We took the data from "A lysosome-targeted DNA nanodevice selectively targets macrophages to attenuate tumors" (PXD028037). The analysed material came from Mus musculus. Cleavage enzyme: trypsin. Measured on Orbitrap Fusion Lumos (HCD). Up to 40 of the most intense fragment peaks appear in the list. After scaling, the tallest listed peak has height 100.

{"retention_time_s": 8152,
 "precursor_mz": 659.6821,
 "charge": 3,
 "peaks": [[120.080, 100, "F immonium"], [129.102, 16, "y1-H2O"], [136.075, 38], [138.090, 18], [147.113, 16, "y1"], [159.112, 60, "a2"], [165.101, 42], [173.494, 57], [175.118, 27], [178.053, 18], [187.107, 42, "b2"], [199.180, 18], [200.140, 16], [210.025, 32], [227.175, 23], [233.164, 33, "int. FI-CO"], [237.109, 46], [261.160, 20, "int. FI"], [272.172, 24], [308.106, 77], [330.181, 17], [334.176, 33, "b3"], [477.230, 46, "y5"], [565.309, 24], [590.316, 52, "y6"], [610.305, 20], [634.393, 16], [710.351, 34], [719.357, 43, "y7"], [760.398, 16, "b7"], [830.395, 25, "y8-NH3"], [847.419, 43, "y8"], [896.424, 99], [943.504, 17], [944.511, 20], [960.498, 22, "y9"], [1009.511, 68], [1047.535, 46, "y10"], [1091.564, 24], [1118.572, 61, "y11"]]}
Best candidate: SVFIAQNVASLQELGGSEK [99%]
Modified residues: none; Monoisotopic mass: 1976.0215 Da; Bonds covered: 11 of 18; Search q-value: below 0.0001; Organism: Mus musculus; Neutral mass: 1976.024 Da